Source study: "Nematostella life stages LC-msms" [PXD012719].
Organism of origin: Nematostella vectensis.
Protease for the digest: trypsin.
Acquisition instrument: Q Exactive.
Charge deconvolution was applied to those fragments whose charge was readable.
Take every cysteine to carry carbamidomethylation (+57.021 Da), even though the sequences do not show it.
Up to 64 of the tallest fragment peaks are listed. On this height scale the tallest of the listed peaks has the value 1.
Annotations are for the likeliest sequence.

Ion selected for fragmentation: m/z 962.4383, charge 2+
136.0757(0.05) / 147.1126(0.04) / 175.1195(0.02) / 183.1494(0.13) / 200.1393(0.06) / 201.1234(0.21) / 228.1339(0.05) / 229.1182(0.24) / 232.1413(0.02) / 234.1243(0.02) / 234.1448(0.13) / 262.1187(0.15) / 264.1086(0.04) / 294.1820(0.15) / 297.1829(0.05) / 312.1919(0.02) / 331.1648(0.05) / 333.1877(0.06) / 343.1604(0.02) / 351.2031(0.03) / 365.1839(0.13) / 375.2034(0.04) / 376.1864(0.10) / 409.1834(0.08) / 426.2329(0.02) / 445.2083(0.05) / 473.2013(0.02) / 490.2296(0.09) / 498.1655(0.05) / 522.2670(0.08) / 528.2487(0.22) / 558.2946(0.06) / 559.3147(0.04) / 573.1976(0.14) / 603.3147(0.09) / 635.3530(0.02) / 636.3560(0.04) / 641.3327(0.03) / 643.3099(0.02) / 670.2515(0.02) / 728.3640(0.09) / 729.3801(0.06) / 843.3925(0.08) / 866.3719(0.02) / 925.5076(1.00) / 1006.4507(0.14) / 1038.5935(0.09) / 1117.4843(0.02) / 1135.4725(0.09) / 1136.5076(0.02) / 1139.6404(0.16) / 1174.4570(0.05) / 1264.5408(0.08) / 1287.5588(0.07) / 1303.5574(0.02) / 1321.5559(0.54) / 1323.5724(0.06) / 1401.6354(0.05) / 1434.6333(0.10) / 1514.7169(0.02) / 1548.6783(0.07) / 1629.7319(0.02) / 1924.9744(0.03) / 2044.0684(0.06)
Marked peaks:
147.1126,y(1) +K
234.1448,y(2) +S
365.1839,y(3) +M
528.2487,y(4) +Y
641.3327,y(5) +I
728.3640,y(6) +S
843.3925,y(7) +D
1006.4507,y(8) +Y
1264.5408,y(10) +EE
1321.5559,y(11) +G
1434.6333,y(12) +L
1548.6783,y(13) +N
229.1182,b(2) +DL
376.1864,b(3) +F
490.2296,b(4) +N
603.3147,b(5) +L
1117.4843,y(9)-18
1303.5574,y(11)-18
473.2013,b(4)-17
643.3099,b(6)-17
201.1234,a(2)
200.1393,internal-NL-28
228.1339,internal-NL
234.1243,internal-FN-28
262.1187,internal-FN
375.2034,internal-LFN
136.0757,immonium Y
Candidates:
  DLFNLGEEYDSIYMSK (prob. 99%)
Modified residues: none; Elemental formula: C86H126N18O30S; Theoretical neutral mass: 1922.8608 Da; Bonds covered: 13 of 15; Source protein: Histone deacetylase domain-containing protein (NEMVEDRAFT_v1g11424, A7SSG8); Location: 87-102; Neutral mass: 1922.862 Da; Residues the ladder does not order: D1-L2